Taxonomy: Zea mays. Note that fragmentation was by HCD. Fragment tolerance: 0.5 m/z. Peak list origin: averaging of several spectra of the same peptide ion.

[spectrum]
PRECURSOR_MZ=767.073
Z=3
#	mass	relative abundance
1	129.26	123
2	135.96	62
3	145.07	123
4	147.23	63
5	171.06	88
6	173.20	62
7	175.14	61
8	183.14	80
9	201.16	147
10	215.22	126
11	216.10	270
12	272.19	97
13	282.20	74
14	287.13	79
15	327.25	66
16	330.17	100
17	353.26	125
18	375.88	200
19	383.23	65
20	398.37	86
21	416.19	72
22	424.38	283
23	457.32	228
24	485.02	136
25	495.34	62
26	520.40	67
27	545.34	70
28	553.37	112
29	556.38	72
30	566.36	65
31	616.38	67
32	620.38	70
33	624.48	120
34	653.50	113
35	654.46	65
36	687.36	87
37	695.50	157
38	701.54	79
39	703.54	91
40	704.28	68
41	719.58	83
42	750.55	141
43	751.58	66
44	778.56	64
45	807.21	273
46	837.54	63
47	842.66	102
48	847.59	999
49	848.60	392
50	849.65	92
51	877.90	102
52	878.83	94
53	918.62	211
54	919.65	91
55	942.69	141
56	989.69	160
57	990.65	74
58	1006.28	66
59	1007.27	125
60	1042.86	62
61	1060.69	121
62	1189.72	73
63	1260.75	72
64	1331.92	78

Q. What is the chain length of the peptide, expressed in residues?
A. Its length is 25 residues.

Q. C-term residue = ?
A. Lysine, written K.

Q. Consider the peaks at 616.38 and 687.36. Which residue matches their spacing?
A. The peaks are 70.98 apart, matching alanine (A) with residue mass 71.04.

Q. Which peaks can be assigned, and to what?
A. y1 at 147.23, y4 at 457.32, y5 at 556.38, y6 at 653.50, y6 2+ at 327.25, y7 at 750.55, y7 2+ at 375.88, y8 at 847.59, y8 2+ at 424.38, y9 at 918.62, y10 at 989.69, y10 2+ at 495.34, y11 at 1060.69, y12 at 1189.72, y13 at 1260.75, y14 at 1331.92, y17 2+ at 807.21, y18 2+ at 842.66, y19 2+ at 877.90, y20 2+ at 942.69, y21 2+ at 1007.27, y22 2+ at 1042.86, y22 3+ at 695.50, b2 at 145.07, b3 at 216.10, b4 at 287.13, b5 at 416.19, b6 at 545.34, b7 at 616.38, b8 at 687.36, b12 2+ at 520.40, b14 2+ at 620.38, y1-H2O at 129.26, y7 isotope at 751.58, y8 isotope at 848.60, y9 isotope at 919.65, y10 isotope at 990.65

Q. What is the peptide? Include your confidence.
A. SGAAEEAAPLAAAEAAAPPPVPGRK (99%)

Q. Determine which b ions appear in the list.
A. b2, b3, b4, b5, b6, b7, b8, b12 and b14.